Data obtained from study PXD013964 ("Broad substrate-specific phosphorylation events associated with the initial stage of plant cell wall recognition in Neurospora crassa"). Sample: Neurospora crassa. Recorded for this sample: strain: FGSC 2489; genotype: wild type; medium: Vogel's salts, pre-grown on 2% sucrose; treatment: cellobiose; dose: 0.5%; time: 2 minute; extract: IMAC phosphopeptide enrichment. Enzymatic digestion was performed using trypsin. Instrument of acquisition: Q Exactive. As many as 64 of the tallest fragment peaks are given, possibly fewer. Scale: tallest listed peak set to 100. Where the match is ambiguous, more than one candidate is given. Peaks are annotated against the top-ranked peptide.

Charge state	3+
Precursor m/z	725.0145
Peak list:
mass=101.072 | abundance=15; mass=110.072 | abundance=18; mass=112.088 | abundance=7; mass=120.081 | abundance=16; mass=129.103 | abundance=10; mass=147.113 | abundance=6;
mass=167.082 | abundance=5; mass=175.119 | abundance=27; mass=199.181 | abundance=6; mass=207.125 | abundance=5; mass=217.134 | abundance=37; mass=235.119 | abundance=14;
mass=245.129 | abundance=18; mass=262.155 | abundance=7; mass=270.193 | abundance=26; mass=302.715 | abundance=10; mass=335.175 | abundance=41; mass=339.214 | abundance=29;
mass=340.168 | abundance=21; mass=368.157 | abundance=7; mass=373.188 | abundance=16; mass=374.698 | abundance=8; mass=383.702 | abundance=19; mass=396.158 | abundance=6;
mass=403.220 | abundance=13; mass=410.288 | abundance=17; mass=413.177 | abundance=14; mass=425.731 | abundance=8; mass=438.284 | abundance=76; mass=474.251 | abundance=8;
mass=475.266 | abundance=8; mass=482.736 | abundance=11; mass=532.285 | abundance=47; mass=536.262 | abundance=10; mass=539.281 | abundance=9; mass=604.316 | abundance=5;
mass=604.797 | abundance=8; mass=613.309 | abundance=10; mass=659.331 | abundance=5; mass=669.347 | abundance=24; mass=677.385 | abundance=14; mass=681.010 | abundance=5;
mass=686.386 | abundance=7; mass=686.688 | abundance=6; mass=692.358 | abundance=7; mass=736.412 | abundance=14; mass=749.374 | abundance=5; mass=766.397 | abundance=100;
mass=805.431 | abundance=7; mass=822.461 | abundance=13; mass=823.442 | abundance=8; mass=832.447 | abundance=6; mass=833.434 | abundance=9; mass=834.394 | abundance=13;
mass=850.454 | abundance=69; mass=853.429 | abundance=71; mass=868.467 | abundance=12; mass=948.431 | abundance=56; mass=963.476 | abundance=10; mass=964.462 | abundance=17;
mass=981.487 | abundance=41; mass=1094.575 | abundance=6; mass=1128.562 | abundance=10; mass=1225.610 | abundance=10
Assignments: y1 +R (175.119); y4 +SNV (475.266); y5 +G (532.285); y6 +H (669.347); y6++ (335.175); y7 +P (766.397); y7++ (383.702); y8 +S (853.429); y9 +Q (981.487); y10 +F (1128.562); y11 +P (1225.610); y11++ (613.309); b2 +RL (270.193); b4 +S(+79.97)V (536.262); b8 (834.394); b9 +N (948.431); y7-NH3 (749.374); y7-H2O++ (374.698); y9-H2O (963.476); y9-NH3 (964.462); y9-NH3++ (482.736); y11-NH3++ (604.797); b3-H3PO4 (339.214); b4-H3PO4 (438.284); b8-H3PO4 (736.412); b9-H3PO4 (850.454); b9-H3PO4++ (425.731); b11-H3PO4 (1094.575); parent-H3PO4+++ (692.358); internal PH-CO (207.125); internal PF-CO (217.134); internal PH (235.119); internal PF (245.129); internal PFQ (373.188); internal PSGGN (413.177); imm(Q) (101.072); imm(H) (110.072); imm(R-NH3) (112.088); imm(F) (120.081)
Ranked matches:
* RLS(+79.97)VPSGGNPFQSPHGSNVR	99%
Modified residues: phosphorylation on S3; Chemical formula: C89H142N31O31P; Calculated monoisotopic mass: 2172.0226 Da; Mass error: -0.4 ppm; Matched intensity: 81%; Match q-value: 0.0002; Order taken from the database: R1-L2, S3-V4, P5-G8, S17-V19